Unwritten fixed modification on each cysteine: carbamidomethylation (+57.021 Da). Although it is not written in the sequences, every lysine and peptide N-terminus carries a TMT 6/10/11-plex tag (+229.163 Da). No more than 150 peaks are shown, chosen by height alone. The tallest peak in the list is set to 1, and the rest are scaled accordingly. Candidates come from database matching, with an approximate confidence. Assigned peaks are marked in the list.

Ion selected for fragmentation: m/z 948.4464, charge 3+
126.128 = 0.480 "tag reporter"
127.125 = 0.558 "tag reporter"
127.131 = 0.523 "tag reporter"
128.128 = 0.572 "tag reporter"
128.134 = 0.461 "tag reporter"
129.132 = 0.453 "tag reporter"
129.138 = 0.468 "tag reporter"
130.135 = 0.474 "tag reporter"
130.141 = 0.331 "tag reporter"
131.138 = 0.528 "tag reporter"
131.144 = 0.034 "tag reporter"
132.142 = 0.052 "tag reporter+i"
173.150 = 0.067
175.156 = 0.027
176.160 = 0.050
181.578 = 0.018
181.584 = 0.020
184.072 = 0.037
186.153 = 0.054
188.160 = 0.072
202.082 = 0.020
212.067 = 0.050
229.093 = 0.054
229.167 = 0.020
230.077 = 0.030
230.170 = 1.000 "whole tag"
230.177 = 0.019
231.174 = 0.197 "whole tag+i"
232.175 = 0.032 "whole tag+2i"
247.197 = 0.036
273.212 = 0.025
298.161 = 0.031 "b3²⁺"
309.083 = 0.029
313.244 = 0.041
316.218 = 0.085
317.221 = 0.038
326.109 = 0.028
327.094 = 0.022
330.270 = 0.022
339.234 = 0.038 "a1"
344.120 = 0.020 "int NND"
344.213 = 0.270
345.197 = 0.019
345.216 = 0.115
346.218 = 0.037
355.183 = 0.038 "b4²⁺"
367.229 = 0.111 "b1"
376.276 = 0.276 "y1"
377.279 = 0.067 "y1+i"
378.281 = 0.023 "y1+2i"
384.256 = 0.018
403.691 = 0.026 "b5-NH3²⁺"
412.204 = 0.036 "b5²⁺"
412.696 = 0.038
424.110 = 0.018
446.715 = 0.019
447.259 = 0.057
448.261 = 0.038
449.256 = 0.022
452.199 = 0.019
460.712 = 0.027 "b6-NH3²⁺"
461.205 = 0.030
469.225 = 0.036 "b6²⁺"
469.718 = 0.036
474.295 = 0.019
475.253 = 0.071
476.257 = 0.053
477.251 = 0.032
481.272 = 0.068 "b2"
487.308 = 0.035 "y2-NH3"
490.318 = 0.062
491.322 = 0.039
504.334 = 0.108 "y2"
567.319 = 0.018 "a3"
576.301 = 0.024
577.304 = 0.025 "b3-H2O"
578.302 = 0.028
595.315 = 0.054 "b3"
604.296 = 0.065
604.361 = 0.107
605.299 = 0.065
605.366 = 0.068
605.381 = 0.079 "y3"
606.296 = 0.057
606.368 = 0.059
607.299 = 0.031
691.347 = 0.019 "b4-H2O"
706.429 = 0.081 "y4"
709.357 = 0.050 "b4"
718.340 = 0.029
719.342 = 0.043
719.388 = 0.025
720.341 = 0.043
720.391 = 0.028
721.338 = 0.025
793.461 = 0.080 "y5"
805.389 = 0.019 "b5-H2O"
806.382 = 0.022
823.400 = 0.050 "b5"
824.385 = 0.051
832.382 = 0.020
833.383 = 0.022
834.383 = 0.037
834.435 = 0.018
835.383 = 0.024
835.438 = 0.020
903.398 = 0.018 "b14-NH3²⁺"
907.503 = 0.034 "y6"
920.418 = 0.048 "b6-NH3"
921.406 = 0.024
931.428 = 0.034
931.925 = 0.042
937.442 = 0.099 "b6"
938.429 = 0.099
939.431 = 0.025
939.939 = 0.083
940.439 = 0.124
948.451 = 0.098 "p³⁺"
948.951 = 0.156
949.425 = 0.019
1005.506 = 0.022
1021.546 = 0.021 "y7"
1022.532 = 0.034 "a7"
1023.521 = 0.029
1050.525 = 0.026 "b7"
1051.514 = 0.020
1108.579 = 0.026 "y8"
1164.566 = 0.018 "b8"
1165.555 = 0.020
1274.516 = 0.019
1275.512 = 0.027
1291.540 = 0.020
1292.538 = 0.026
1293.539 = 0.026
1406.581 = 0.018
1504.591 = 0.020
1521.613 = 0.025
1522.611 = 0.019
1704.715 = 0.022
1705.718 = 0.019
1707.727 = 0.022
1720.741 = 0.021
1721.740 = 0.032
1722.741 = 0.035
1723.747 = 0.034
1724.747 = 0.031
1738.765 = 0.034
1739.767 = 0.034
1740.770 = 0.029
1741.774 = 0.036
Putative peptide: HNNNNNINNNDNNSNNSTTQK 90%
Elemental formula: C105[13C]8H181N39[15N]2O45; Calculated mass: 2842.3344 Da; Precursor error: -6.0 ppm; Matched intensity: 67%; Bond coverage: 16 of 20; Organism: Plasmodium falciparum; Measured neutral mass: 2842.317 Da; Order taken from the database: N9-N13

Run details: The sample was obtained from Plasmodium falciparum 3D7. The sample: strain: 3D7 DiCre PP7-HA:loxP; material: schizonts (saponin-lysed parasite pellet); medium: RPMI 1640 with Albumax II in human erythrocytes; extract: SMOAC phosphopeptide enrichment, basic reversed-phase fractionation; tmt channels: vehicle (DMSO) vs rapamycin-induced PP7 disruption, 5 each; fraction: fraction 4. Digested with trypsin. The instrument was Orbitrap Eclipse, and the fragmentation method was HCD.